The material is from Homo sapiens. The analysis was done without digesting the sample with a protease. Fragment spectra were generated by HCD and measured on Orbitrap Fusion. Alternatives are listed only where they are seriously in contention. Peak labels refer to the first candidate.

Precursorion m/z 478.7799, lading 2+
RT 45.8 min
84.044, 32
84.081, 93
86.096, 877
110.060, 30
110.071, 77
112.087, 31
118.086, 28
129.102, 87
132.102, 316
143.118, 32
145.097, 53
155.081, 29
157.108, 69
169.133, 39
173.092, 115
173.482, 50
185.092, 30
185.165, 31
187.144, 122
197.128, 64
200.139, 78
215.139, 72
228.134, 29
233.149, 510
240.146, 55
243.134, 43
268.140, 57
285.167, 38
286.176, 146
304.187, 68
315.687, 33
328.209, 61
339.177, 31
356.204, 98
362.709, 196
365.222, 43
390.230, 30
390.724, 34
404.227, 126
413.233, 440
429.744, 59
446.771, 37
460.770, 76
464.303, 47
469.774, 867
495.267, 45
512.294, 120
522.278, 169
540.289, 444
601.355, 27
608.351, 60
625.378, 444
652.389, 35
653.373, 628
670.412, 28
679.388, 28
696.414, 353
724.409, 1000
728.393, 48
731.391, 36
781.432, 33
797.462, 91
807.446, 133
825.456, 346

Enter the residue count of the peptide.
Residues: 9.

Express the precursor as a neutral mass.
Result 955.545 Da; calc: (m/z − 1.00728) × 2.

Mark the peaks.
y1 +I (132.102); y2 +T (233.149); y3 +A (304.187); y6 +PSI (601.355); b2 +RQ (285.167); b3 +A (356.204); b5 +PS (540.289); b6 +I (653.373); b7 +A (724.409); b7^2 (362.709); b8 +T (825.456); b8^2 (413.233); y2-18 (215.139); y3-18 (286.176); b2-17 (268.140); b3-17 (339.177); b5-18 (522.278); b8-18 (807.446); b8-18^2 (404.227); a3 (328.209); a5 (512.294); a6 (625.378); a7 (696.414); a8 (797.462); p-18^2 (469.774); int AT-28 (145.097); int AT-18 (155.081); int AT (173.092); int PS (185.092); immonium Q-17 (84.044); immonium L/I (86.096); immonium R-17 (112.087)

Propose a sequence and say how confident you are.
RQAPSIATI 99%

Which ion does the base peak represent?
The annotation at m/z 724.409 is b7, which stands for the first 7 residues (RQAPSIA), charge 1+.

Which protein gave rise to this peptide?
Filamin-C (FLNC, Q14315), residues 2142 to 2150.

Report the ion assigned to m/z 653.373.
m/z 653.373 is b6: the first 6 residues (RQAPSI), charge 1+.

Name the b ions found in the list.
b2, b3, b5, b6, b7 and b8.